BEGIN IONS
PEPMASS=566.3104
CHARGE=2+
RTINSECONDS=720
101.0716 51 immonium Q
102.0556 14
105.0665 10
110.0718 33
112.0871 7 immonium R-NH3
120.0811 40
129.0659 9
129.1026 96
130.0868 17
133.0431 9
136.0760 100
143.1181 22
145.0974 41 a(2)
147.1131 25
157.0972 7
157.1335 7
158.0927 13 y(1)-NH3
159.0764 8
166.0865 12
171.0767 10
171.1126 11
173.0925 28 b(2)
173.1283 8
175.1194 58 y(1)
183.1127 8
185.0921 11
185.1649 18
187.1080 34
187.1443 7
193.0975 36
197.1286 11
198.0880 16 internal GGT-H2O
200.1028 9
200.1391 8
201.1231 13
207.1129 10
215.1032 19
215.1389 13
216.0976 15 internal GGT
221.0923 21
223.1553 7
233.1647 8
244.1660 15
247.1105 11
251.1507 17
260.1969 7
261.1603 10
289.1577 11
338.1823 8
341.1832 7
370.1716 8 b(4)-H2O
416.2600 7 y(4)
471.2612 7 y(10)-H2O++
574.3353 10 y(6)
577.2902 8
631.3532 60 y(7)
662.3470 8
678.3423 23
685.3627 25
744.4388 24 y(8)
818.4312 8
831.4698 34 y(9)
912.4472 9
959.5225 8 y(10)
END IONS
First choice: TAQSLGGTGALR - high, 99%
Modifications: none
Molecular formula: C46H82N16O17
Calculated monoisotopic mass: 1130.6044 Da
Share of listed intensity explained: 32%
Bonds covered: 7 of 11
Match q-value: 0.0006

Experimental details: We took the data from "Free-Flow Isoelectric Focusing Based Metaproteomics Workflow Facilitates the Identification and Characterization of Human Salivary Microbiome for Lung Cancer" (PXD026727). Peptides were produced with trypsin as the protease. MS2 spectra: HCD, acquired on Q Exactive Plus.